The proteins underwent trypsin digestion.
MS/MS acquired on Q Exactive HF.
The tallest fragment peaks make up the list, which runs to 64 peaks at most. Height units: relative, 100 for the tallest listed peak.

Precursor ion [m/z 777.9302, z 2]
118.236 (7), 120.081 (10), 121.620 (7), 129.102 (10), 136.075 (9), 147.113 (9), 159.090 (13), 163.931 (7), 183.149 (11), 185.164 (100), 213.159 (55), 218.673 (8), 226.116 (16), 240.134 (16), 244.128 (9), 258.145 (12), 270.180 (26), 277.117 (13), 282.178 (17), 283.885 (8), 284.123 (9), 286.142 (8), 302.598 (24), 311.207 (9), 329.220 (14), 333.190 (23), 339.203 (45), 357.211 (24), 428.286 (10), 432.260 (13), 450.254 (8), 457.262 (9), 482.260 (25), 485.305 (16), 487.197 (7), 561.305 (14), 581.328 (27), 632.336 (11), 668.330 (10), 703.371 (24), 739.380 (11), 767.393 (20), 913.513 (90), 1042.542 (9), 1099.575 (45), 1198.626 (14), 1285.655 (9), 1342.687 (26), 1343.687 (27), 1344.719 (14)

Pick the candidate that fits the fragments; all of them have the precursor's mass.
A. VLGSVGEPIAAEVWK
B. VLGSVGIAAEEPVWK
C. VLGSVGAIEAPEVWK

Answer A: VLGSVGEPIAAEVWK.

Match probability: 0.99
Peak annotations: {"a_2": 185.164, "y_8": 913.513, "b_2": 213.159, "y_10": 1099.575, "b_4-H2O": 339.203, "internal PIAAEV": 581.328, "y_13 iso1": 1343.687, "y_13": 1342.687, "b_3": 270.180, "internal PIAAE": 482.260, "y_6": 703.371, "b_4": 357.211, "y_2": 333.190, "internal PIA": 282.178, "internal GSV-H2O": 226.116, "internal LGS-H2O": 240.134, "y_4": 561.305, "y_11": 1198.626, "y_3": 432.260, "Imm-W": 159.090, "internal LGS": 258.145, "y_5": 632.336, "y_1-H2O": 129.102, "y_9": 1042.542, "internal GEP": 284.123, "internal GSV": 244.128, "y_12": 1285.655, "y_1": 147.113, "y_8^2": 457.262}